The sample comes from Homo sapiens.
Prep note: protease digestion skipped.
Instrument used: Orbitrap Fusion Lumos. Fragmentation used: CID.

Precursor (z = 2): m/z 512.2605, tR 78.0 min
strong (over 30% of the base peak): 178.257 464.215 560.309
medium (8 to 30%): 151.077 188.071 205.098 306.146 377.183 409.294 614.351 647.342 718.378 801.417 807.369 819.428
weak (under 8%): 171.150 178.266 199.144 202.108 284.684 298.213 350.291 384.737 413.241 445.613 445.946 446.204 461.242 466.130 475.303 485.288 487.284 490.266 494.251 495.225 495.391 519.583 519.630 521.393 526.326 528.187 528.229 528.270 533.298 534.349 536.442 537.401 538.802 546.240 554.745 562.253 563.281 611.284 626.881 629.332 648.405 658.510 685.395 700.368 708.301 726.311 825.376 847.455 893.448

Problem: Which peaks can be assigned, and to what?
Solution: 205.098 = y1 +W, 306.146 = y2 +T, 377.183 = y3 +A, 464.215 = y4 +S, 611.284 = y5 +F, 726.311 = y6 +D, 825.376 = y7 +V, 199.144 = b2 +VV, 298.213 = b3 +V, 413.241 = b4 +D, 560.309 = b5 +F, 647.342 = b6 +S, 718.378 = b7 +A, 819.428 = b8 +T, 446.204 = y4-H2O, 708.301 = y6-H2O, 807.369 = y7-H2O, 629.332 = b6-H2O, 700.368 = b7-H2O, 801.417 = b8-H2O, 171.150 = a2, 461.242 = int. VVDF

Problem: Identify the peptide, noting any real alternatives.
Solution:
#1 VVVDFSATW [almost certain]

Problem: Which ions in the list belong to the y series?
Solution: y1, y2, y3, y4, y5, y6 and y7.